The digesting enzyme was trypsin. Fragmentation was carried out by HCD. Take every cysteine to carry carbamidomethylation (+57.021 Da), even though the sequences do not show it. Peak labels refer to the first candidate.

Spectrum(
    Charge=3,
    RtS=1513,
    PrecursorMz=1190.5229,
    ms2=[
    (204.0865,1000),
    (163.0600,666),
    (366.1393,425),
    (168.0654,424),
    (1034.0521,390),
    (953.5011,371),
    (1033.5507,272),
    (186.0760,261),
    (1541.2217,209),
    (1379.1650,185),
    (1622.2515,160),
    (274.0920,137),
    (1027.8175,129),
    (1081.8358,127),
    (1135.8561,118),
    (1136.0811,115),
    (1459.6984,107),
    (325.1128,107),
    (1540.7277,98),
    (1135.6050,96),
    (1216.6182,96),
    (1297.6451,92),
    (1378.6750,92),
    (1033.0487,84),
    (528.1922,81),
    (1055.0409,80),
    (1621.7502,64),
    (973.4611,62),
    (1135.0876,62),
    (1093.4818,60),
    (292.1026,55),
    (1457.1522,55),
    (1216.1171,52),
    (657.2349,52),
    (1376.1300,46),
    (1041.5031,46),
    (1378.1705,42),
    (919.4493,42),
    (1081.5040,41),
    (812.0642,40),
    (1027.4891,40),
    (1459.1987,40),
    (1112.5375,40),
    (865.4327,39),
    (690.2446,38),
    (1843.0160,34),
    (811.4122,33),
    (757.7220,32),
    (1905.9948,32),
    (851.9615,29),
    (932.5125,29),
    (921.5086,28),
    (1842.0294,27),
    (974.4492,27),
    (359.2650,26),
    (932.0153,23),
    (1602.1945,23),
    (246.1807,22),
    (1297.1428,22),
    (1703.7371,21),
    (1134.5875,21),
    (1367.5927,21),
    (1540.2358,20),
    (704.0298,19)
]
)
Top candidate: none found